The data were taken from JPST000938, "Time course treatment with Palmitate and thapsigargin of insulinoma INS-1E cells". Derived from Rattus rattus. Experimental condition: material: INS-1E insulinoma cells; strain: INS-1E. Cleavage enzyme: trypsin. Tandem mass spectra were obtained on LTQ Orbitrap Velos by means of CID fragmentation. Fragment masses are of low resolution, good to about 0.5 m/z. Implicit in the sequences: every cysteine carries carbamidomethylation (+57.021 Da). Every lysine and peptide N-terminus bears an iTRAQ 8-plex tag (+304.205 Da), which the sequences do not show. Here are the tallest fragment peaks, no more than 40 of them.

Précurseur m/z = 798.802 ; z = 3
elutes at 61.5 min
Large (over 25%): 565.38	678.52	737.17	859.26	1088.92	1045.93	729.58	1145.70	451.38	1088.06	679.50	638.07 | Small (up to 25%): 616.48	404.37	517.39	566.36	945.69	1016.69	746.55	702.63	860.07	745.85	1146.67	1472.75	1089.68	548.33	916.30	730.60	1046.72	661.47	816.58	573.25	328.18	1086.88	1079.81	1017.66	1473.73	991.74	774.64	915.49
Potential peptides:
* VIVLSEAEEESLILNK | very strong, 99%
Elemental formula: C93[13C]14H184N24[15N]2O34; Share of listed intensity explained: 76%; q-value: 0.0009; Protein match: Nuclear pore complex protein Nup88 (Nup88, O08658); Position in protein: 213-228; Neutral mass: 2393.384 Da
Matched peaks: b1 (404.37), y1 (451.38), b2 (517.39), y2-NH3 (548.33), y2 (565.38), y2+i (566.36), b8²⁺ (573.25), b3 (616.48), b9²⁺ (638.07), y3-NH3 (661.47), y3 (678.52), y3+i (679.50), b10²⁺ (702.63), b4 (729.58), b4+i (730.60), b11-H2O²⁺ (737.17), b11²⁺ (745.85), y4-NH3 (774.64), b5 (816.58), b13²⁺ (859.26), b14²⁺ (915.49), b6 (945.69), y6 (991.74), b7 (1016.69), b7+i (1017.66), b8 (1145.70), b8+i (1146.67)